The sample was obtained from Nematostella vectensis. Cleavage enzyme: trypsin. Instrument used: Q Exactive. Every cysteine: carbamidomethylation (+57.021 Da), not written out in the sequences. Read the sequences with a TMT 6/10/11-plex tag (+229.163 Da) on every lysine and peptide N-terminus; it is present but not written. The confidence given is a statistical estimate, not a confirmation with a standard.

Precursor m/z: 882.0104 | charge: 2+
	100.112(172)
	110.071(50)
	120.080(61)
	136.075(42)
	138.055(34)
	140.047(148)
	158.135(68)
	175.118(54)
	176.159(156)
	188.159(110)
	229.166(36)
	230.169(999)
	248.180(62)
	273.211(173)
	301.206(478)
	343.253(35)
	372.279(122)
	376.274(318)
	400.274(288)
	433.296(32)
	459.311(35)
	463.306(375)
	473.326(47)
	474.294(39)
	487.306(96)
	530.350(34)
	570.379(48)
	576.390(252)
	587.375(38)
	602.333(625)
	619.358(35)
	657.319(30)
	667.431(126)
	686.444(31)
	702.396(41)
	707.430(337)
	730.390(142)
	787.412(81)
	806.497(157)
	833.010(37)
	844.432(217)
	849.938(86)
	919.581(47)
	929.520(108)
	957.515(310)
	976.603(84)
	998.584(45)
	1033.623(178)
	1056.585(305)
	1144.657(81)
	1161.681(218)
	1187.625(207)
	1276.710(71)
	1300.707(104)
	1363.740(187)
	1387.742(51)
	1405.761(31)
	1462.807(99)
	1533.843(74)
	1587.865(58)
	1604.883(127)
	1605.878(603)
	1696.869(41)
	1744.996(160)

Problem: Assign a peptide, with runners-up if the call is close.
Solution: {"AVSDQGGLVMLSK": "99%"}

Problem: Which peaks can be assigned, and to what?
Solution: [(230.17, "cleaved tag"), (602.33, "b4"), (301.21, "b1"), (463.31, "y2"), (707.43, "y4"), (376.27, "y1"), (957.52, "b8"), (1056.59, "b9"), (400.27, "b2"), (576.39, "y3"), (1161.68, "y9"), (844.43, "b7"), (1187.63, "b10"), (1363.74, "y11"), (1033.62, "y8"), (273.21, "a1"), (806.50, "y5"), (730.39, "b5"), (372.28, "a2"), (929.52, "a8"), (1300.71, "b11"), (1462.81, "y12"), (487.31, "b3"), (976.60, "y7"), (1144.66, "y9-NH3"), (787.41, "b6"), (1276.71, "y10"), (1387.74, "b12"), (919.58, "y6"), (702.40, "a5"), (459.31, "a3")]

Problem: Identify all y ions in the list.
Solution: y1, y2, y3, y4, y5, y6, y7, y8, y9, y10, y11 and y12.